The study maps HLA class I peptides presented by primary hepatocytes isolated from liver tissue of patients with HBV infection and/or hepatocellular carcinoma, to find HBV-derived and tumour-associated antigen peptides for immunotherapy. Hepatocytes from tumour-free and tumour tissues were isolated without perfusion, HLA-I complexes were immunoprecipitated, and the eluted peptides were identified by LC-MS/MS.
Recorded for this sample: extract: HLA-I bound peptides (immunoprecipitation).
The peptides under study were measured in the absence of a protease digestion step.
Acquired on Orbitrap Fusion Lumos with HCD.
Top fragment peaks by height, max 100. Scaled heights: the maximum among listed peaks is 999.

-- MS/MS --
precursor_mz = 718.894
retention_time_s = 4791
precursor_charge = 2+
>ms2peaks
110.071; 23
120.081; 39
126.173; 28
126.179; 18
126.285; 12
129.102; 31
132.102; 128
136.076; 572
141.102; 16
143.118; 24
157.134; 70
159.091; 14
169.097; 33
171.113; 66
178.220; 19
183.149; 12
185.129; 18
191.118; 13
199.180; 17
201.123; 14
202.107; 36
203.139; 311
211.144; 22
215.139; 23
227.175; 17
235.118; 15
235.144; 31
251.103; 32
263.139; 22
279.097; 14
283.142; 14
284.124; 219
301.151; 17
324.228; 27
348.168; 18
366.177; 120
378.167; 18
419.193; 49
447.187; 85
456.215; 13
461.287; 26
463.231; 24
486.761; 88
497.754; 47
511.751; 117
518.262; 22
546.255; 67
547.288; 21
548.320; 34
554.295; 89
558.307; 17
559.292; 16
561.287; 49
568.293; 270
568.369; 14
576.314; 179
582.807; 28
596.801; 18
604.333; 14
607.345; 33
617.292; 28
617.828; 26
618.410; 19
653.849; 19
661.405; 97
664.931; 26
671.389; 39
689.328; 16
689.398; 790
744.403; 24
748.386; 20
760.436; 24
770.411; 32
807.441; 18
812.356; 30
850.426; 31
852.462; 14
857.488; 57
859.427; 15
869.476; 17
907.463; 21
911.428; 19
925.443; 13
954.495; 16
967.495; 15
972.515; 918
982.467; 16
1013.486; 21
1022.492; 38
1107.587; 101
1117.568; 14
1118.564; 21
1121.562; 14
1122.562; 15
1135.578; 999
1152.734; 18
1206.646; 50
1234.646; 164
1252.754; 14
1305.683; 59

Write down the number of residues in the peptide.
A total of 13 residues.

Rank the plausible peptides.
LDHPIIPADYVAI
Estimated probability: 99%
Next best: nothing close

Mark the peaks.
132.102: y1, 203.139: y2, 748.386: y7, 366.177: b3, 463.231: b4, 576.314: b5, 689.398: b6, 857.488: b8, 972.515: b9, 486.761: b9++, 1135.578: b10, 568.293: b10++, 1234.646: b11, 617.828: b11++, 1305.683: b12, 185.129: y2-H2O, 348.168: b3-H2O, 558.307: b5-H2O, 671.389: b6-H2O, 1117.568: b10-H2O, 559.292: b10-H2O++, 201.123: a2, 548.320: a5, 661.405: a6, 1107.587: a10, 1206.646: a11, 141.102: internal-PA-CO, 143.118: internal-VA-CO, 169.097: internal-PA, 171.113: internal-VA, 183.149: internal-PI-CO, 199.180: internal-II-CO, 211.144: internal-PI, 227.175: internal-II, 235.118: internal-HP, 235.144: internal-YV-CO, 251.103: internal-DY-CO, 263.139: internal-YV, 279.097: internal-DY, 284.124: internal-PAD, 324.228: internal-PII, 378.167: internal-DYV, 447.187: internal-PADY, 461.287: internal-HPII, 546.255: internal-PADYV, 607.345: internal-PIIPAD, 617.292: internal-PADYVA, 110.071: immonium H, 136.076: immonium Y

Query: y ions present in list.
y1, y2 and y7.

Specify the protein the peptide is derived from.
Carbamoyl-phosphate synthase [ammonia], mitochondrial (CPS1, P31327), residues 1296 to 1308.